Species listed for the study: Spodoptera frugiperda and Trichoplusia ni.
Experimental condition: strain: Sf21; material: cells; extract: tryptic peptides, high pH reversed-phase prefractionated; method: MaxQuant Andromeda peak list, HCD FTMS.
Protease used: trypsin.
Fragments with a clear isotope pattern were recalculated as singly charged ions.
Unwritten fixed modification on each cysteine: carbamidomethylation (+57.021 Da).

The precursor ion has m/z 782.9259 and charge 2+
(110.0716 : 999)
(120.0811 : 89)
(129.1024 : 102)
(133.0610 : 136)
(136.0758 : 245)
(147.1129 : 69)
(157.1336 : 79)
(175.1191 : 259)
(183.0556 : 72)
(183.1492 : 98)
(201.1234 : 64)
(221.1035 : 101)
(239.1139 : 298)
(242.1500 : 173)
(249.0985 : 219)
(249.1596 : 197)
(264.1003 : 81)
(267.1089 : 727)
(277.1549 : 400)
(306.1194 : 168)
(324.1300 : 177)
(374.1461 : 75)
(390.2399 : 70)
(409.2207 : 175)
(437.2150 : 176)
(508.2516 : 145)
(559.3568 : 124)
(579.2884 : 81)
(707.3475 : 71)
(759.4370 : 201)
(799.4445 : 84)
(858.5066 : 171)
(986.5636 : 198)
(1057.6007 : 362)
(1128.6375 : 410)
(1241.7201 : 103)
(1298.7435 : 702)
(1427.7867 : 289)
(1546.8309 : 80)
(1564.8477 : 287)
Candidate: HEGLAAQVAETVALR - near certain
Mods: none; Monoisotopic mass: 1563.8369 Da; Precursor error: +0.2 ppm; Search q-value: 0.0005; Observed mass: 1563.837 Da; Order taken from the database: A9-E10, T11-L14
Annotated peaks:
110.0716 → imm. H
175.1191 → y(1)
201.1234 → int(TV)
239.1139 → a(2)
242.1500 → int(GLA)
249.0985 → b(2)-H2O
267.1089 → b(2)
306.1194 → b(3)-H2O
324.1300 → b(3)
409.2207 → a(4)
437.2150 → b(4)
508.2516 → b(5)
559.3568 → y(5)
579.2884 → b(6)
707.3475 → b(7)
759.4370 → y(7)
858.5066 → y(8)
986.5636 → y(9)
1057.6007 → y(10)
1128.6375 → y(11)
1241.7201 → y(12)
1298.7435 → y(13)
1427.7867 → y(14)
1564.8477 → p